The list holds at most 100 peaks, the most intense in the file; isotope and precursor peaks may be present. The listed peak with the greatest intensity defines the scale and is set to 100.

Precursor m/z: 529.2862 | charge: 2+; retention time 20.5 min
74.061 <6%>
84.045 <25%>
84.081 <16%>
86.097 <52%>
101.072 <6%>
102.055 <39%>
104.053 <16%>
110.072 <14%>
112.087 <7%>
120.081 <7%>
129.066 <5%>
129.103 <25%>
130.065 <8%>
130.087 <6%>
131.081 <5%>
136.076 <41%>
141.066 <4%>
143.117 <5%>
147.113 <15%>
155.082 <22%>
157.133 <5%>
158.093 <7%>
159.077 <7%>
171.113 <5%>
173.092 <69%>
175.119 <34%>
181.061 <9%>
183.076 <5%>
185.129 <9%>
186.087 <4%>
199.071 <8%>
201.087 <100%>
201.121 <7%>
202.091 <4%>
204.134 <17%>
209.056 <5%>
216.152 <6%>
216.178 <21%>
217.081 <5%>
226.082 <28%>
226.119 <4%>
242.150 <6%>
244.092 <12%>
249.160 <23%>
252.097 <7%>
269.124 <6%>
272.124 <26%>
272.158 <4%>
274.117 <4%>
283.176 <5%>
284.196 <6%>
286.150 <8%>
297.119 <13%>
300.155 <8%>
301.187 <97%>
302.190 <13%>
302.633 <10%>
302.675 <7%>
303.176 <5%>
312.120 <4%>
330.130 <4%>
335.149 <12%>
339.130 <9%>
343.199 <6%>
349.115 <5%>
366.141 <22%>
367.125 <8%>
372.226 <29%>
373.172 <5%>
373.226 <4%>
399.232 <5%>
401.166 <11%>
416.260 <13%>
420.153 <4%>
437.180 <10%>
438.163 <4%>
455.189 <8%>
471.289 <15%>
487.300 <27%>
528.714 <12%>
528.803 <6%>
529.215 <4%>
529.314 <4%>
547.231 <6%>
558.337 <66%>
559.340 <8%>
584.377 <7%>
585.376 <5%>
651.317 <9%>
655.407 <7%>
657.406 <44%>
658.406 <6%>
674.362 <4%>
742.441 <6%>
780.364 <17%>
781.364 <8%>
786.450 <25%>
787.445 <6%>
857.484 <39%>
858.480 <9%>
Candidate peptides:
#1 AEAEVAALQR, probability 99%
Molecular formula: C44H76N14O16 | Precursor error: +1.4 ppm | Matched intensity: 46% | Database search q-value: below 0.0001 | From protein: Tropomyosin 2 (tpm2, B8ZWJ6) | Neutral mass: 1056.558 Da | Order not fixed by the main ion series: A1-E2, L8-Q9
Fragment ions: imm(E-H2O) (84.045); imm(L/I) (86.097); imm(Q) (101.072); imm(E) (102.055); imm(R-NH3) (112.087); y1-NH3 (158.093); a2 (173.092); y1 (175.119); b2-H2O (183.076); b2 (201.087); b2 13C (202.091); internal-VAA (242.150); b3 (272.124); y2-NH3 (286.150); internal-AEV (300.155); internal-EAE-H2O (312.120); internal-EAE (330.130); a4 (373.172); y3-NH3 (399.232); b4 (401.166); y3 (416.260); y4 (487.300); y5 (558.337); y5 13C (559.340); y6 (657.406); y6 13C (658.406); y7 (786.450); y8 (857.484); y8 13C (858.480)

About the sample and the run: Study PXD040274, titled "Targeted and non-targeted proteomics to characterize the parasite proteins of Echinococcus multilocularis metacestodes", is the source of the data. Sample from Echinococcus multilocularis. Enzymatic digestion was performed using trypsin. Spectra were acquired by HCD fragmentation.